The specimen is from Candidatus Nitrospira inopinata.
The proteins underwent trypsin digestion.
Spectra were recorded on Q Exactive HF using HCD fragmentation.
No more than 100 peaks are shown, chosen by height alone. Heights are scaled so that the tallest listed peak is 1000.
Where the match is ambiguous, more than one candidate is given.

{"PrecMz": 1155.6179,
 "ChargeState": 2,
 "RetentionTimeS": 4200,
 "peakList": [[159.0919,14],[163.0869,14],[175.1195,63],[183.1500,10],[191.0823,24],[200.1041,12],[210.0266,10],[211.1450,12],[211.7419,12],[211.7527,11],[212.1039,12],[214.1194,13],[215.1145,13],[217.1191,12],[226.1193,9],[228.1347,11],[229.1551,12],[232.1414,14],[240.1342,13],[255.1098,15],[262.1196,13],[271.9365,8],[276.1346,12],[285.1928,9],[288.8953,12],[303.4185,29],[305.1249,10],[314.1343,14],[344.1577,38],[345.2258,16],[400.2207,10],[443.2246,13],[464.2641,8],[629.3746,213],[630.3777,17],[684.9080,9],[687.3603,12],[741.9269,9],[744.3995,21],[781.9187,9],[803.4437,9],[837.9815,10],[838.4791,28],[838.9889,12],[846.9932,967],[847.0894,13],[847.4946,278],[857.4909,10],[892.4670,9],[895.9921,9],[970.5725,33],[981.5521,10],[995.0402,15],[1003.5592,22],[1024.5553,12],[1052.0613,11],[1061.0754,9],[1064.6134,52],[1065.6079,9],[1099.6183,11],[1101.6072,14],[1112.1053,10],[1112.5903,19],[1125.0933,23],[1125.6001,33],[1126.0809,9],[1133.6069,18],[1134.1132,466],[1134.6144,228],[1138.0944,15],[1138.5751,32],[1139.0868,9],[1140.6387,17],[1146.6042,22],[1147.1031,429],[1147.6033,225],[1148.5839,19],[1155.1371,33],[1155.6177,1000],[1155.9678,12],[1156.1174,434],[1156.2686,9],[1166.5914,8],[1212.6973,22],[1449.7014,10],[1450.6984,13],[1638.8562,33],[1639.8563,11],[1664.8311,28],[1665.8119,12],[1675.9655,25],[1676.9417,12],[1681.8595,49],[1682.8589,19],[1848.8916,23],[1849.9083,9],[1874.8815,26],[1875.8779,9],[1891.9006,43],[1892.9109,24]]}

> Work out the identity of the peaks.
175.1195 -> y1+; 232.1414 -> y2+; 345.2258 -> y3+; 629.3746 -> y6+; 744.3995 -> y7+; 857.4909 -> y8+; 970.5725 -> y9+; 1099.6183 -> y10+; 1212.6973 -> y11+; 684.9080 -> y12++; 741.9269 -> y13++; 846.9932 -> y15++; 1003.5592 -> y18++; 191.0823 -> b1+; 305.1249 -> b2+; 1681.8595 -> b14+; 215.1145 -> y2-NH3+; 1675.9655 -> y15-NH3+; 837.9815 -> y15-H2O++; 838.4791 -> y15-NH3++; 895.9921 -> y16-NH3++; 995.0402 -> y18-NH3++; 1052.0613 -> y19-NH3++; 1664.8311 -> b14-NH3+; 163.0869 -> a1+; 1146.6042 -> prec-H2O++; 1147.1031 -> prec-NH3++; 1155.6177 -> prec++; 183.1500 -> internal-PI-CO; 211.1450 -> internal-PI; 212.1039 -> internal-NP; 214.1194 -> internal-NV; 228.1347 -> internal-IN; 314.1343 -> internal-PTD; 630.3777 -> y6+ iso1; 847.4946 -> y15++ iso1; 1147.6033 -> prec-NH3++ iso1; 1156.1174 -> prec++ iso1; 1682.8589 -> b14+ iso1

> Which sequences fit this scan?
* [+43.0058]-FNPTDPINRLELLDANVIGR (0.90)

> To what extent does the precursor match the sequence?
Error +3.7 ppm vs. calculated m/z 1155.6137.